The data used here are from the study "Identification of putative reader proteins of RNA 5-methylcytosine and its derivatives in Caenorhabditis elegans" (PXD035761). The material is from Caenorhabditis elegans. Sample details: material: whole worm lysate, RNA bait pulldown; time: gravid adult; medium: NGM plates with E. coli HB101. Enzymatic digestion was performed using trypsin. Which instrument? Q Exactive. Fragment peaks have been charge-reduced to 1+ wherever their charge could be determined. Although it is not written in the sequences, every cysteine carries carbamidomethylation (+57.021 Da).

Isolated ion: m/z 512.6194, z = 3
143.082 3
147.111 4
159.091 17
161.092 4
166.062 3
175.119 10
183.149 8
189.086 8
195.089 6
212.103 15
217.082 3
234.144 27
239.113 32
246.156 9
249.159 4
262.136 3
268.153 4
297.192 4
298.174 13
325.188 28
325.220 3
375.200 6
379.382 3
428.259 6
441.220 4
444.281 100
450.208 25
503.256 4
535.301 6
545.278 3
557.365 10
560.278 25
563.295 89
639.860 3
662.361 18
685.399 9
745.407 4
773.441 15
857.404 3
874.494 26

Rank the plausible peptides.
THPNLVTSEIPISK
Est. probability: 99%

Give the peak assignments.
- 147.111: y1
- 161.092: int(TS-CO)
- 189.086: int(TS)
- 212.103: int(PN)
- 217.082: int(SE)
- 234.144: y2
- 239.113: b2
- 298.174: int(PIS)
- 325.188: int(PNL)
- 444.281: y4
- 450.208: b4
- 535.301: a5
- 545.278: b5-H2O
- 557.365: y5
- 563.295: b5
- 662.361: b6
- 773.441: y7
- 874.494: y8